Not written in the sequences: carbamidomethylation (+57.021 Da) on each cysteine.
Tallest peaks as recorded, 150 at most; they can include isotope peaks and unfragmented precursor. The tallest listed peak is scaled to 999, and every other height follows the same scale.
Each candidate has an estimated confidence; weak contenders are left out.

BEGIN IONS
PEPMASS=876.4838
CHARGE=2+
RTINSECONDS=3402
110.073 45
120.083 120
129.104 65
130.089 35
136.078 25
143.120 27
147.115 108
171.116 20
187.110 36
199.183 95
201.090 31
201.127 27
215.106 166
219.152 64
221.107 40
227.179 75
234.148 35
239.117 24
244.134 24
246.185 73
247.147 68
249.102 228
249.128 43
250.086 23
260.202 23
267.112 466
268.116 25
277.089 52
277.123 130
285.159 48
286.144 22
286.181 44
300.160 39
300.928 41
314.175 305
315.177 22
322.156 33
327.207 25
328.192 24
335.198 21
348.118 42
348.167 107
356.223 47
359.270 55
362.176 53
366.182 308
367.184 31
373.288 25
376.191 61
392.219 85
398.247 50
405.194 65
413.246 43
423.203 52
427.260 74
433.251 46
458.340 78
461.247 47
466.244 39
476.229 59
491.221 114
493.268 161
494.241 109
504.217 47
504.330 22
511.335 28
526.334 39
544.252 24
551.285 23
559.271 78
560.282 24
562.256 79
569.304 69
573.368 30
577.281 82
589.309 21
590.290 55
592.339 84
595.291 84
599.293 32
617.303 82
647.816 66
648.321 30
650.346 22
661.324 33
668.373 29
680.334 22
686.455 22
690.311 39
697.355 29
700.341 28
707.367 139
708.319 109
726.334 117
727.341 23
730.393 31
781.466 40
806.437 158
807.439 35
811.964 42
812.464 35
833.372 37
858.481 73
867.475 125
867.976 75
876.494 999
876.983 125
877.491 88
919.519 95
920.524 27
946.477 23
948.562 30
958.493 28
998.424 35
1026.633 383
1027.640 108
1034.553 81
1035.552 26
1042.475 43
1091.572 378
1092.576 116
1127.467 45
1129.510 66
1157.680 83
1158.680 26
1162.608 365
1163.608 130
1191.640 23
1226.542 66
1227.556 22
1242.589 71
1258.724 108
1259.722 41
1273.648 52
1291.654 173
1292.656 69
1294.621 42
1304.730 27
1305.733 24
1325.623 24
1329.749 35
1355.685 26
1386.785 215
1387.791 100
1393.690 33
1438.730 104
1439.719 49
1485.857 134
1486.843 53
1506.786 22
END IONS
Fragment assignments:
H immonium	110.073
y1-H2O+	129.104
y1-NH3+	130.089
y1+	147.115
int SV	187.110
a2+	239.117
int GSV	244.134
y2+	246.185
b2-H2O+	249.102
b2+	267.112
b2+ isotope	268.116
int VLD	328.192
y3+	359.270
b3+	366.182
b3+ isotope	367.184
b4-H2O+	405.194
b4+	423.203
int VLDV	427.260
y4+	458.340
a5+	466.244
b5-H2O+	476.229
b5+	494.241
int PGSVLD	569.304
y5+	573.368
b6-H2O+	577.281
b6+	595.291
b13++	647.816
b13++ isotope	648.321
y6+	686.455
b14++	697.355
b7-H2O+	708.319
b7+	726.334
b7+ isotope	727.341
y16++	811.964
y16++ isotope	812.464
precursor-H2O++	867.475
precursor-H2O++ isotope	867.976
y10+	1026.633
y10+ isotope	1027.640
y11+	1157.680
y11+ isotope	1158.680
y12+	1258.724
y12+ isotope	1259.722
b13+	1294.621
y14+	1386.785
y14+ isotope	1387.791
b14+	1393.690
y15+	1485.857
b15+	1506.786
Candidates, best first:
1) EHVGATMPGSVLDVLVK (0.99)
Monoisotopic mass: 1750.9288 Da; Intensity explained: 37%; Backbone bonds with an ion: 13 of 16; Measured neutral mass: 1750.953 Da; Order not shown by the fragments: P8-V11
Likely interfering peptide: VDVFEAGDIVDVTGTSK/2 at m/z 876.45, with b2+ 215.106, y2+ 234.148, b3+ 314.175, y3+ 335.198, y4+ 392.219, b4+ 461.247, y5+ 493.268, b5+ 590.290, y6+ 592.339, b6+ 661.324, y7+ 707.367, y8+ 806.437, y9+ 919.519, y10+ 1034.553, y11+ 1091.572, y12+ 1162.608, y13+ 1291.654, y14+ 1438.730

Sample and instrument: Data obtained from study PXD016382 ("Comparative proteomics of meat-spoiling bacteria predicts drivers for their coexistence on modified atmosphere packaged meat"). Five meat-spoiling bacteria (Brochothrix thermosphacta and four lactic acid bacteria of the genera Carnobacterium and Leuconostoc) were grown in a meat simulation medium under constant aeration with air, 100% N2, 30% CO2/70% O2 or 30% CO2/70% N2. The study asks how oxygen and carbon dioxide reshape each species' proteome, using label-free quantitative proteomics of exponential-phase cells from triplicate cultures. Experimental condition: material: bacterial cells; medium: meat simulation medium; time: exponential growth phase. enzyme=trypsin. Acquisition: HCD on Q Exactive HF-X.